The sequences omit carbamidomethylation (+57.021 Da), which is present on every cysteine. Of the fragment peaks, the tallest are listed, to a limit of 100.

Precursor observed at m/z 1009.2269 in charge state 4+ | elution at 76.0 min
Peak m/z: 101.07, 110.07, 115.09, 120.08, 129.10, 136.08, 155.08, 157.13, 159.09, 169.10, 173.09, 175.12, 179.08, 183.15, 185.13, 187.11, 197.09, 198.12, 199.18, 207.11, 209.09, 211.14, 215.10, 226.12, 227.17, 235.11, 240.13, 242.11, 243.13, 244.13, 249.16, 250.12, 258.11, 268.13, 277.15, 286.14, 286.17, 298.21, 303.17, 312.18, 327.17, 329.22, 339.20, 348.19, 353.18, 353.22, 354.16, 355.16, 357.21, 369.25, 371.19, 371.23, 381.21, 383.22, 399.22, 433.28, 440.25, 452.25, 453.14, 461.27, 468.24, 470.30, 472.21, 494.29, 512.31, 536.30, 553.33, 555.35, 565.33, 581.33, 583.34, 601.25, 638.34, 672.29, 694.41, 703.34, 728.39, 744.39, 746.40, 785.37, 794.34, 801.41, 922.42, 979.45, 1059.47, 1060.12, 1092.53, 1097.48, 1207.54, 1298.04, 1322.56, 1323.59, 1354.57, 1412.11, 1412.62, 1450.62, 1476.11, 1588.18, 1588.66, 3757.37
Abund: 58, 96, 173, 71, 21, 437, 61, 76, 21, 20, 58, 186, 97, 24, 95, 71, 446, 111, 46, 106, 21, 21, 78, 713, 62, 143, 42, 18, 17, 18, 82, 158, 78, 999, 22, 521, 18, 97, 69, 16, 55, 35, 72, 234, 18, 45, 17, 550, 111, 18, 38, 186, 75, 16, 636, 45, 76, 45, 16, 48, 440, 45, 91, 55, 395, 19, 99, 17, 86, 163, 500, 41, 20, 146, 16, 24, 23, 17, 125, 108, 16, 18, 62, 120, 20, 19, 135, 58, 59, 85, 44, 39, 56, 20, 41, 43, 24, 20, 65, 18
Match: [Acetyl]-ATAILAYLPQELLGTSCYEYFHQDDIGHLAECHR (90%)
Modifications: acetylation on the N-terminus | Precursor error: +0.3 ppm | Intensity explained: 85% | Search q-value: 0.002 | Order not shown by the fragments: A1-T2, P9-L12, G14-H22
Fragment ions: 175.12 (y1+), 312.18 (y2+), 472.21 (y3+), 601.25 (y4+), 672.29 (y5+), 785.37 (y6+), 922.42 (y7+), 979.45 (y8+), 1092.53 (y9+), 1207.54 (y10+), 1322.56 (y11+), 1450.62 (y12+), 1298.04 (y21++), 1354.57 (y22++), 1588.18 (y26++), 215.10 (b2+), 286.14 (b3+), 399.22 (b4+), 512.31 (b5+), 583.34 (b6+), 746.40 (b7+), 197.09 (b2-H2O+), 268.13 (b3-H2O+), 381.21 (b4-H2O+), 494.29 (b5-H2O+), 565.33 (b6-H2O+), 728.39 (b7-H2O+), 187.11 (a2+), 371.23 (a4+), 555.35 (a6+), 155.08 (internal-TA-H2O), 157.13 (internal-AI-CO), 173.09 (internal-TA), 183.15 (internal-LP-CO), 185.13 (internal-AI), 198.12 (internal-PQ-CO), 199.18 (internal-IL-CO), 207.11 (internal-AY-CO), 211.14 (internal-LP), 226.12 (internal-PQ), 227.17 (internal-IL), 235.11 (internal-AY), 249.16 (internal-YL-CO), 258.11 (internal-QE), 277.15 (internal-YL), 298.21 (internal-AIL), 339.20 (internal-LPQ), 348.19 (internal-LAY), 353.18 (internal-QEL-H2O), 355.16 (internal-PQE), 369.25 (internal-AILA), 371.19 (internal-QEL), 453.14 (internal-CYE), 461.27 (internal-ILAY), 468.24 (internal-LPQE), 581.33 (internal-PQELL), 638.34 (internal-PQELLG), 101.07 (immonium Q), 110.07 (immonium H), 120.08 (immonium F), 136.08 (immonium Y)

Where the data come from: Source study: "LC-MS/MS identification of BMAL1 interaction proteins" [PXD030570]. The biological source of the sample is Homo sapiens. The protein sample was treated with trypsin for digestion. Instrument: Q Exactive (fragmentation by HCD).